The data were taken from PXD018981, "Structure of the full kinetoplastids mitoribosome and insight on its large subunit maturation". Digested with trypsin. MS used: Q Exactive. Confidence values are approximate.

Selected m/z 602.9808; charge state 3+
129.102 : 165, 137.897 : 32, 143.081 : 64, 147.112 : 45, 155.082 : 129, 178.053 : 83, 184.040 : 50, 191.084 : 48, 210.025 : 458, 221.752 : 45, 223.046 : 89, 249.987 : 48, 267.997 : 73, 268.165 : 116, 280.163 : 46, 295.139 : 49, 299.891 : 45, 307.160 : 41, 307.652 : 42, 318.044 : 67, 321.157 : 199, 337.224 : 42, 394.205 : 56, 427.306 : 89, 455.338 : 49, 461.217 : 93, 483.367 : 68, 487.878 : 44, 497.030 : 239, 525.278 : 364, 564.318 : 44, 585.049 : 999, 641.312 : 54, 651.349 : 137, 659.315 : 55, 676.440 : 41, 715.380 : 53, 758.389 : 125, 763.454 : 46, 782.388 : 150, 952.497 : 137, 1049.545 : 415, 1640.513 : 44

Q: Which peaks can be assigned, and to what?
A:
y1+ +K 147.112
y5+ 564.318
y6+ +S 651.349
y7+ +M 782.388
y9+ +GL 952.497
y10+ +P 1049.545
y10++ 525.278
b4+ 461.217
b6+ +PT 659.315
b7+ +V 758.389
y1-H2O+ 129.102
b6-H2O+ 641.312
b6-H2O++ 321.157
a2+ 191.084
PGL internal 268.165

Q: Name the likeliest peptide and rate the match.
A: SMKNPTVPGLMSTKGMK, probability 99%

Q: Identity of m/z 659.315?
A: The ion at m/z 659.315 is b6+, corresponding to the first 6 residues (SMKNPT), charge 1+.

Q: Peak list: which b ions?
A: b4, b6 and b7.

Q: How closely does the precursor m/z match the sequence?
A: Theoretical m/z = 602.9807, thus error = +0.2 ppm.